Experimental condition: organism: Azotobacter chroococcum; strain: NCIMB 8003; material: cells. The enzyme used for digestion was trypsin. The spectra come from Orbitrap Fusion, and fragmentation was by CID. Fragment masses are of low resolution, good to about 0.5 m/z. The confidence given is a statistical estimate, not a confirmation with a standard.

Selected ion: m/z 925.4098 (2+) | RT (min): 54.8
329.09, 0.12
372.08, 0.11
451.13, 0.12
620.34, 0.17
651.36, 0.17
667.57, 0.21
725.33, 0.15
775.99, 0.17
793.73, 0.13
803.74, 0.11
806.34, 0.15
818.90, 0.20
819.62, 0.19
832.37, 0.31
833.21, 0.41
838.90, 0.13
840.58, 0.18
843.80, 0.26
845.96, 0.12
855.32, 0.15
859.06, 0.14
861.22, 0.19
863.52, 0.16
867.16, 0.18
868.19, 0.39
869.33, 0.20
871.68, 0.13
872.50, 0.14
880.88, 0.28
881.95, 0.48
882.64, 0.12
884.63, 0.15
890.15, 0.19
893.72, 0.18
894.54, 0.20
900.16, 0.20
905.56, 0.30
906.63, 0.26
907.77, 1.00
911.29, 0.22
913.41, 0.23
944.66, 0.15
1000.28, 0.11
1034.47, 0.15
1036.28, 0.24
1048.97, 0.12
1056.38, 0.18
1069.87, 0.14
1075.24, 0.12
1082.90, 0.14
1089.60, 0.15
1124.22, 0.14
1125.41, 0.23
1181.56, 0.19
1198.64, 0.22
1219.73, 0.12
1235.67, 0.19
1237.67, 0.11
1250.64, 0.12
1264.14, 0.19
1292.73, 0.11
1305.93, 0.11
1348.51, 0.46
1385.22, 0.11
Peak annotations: y3+ (451.13); y12+ (1348.51); b12+ (1089.60); y7-H2O+ (913.41); b4-NH3+ (372.08); y6+ or b9+ (832.37)
Rank 1: C[Carbamidomethyl]GGNLGTDGSVAYM[Oxidation]FER
Match confidence: good, 90%
PTMs: carbamidomethylation on C1 and oxidation on M14
Molecular formula: C76H116N22O28S2
Bonds covered: 3 of 16
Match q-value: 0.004
Neutral mass: 1848.805 Da
Residues the ladder does not order: C1-L5, G6-A12, Y13-M14, F15-R17